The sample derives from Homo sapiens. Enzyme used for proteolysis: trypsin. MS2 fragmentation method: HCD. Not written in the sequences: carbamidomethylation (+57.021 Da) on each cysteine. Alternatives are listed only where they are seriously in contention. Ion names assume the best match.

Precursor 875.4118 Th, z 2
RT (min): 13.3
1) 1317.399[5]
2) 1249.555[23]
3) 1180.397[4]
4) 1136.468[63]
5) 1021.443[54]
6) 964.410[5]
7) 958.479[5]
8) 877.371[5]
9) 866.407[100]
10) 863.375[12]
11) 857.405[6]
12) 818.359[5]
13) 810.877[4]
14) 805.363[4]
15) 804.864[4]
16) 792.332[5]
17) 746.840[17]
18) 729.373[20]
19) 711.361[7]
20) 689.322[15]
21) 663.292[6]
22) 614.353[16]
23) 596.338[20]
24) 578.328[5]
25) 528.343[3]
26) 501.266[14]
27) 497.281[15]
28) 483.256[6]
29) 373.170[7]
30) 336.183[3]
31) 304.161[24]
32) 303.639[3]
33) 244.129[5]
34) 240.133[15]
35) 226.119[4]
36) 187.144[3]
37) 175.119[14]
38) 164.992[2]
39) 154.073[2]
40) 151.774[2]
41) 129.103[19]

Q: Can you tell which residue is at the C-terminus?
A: Arginine [R].

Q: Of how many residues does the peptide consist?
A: Residue count: 15.

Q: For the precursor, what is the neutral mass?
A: 1748.809 Da; that is (m/z − 1.00728) times 2.

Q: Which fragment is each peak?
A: parent-H2O 2+ (866.407) | y10 (1136.468) | y9 (1021.443) | y2 (304.161) | y11 (1249.555) | b5-H2O (596.338) | b6 (729.373) | y13 2+ (746.840) | b5 (614.353) | y12 2+ (689.322) | b2-H2O (240.133) | y1 (175.119) | b4 (501.266) | y7 (863.375) | b3 (373.170) | b6-H2O (711.361) | b4-H2O (483.256) | y5 (663.292) | y8 (964.410) | internal KD (244.129) | b9 (958.479) | y6 (792.332) | y14 2+ (810.877)

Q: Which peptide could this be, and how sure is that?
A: EKDKIDGTAEETEER (secure, 99%)

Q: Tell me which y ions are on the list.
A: y1, y2, y5, y6, y7, y8, y9, y10, y11, y12, y13 and y14.

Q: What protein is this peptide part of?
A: Nuclear receptor corepressor 1 (NCOR1, O75376), residues 550 to 564.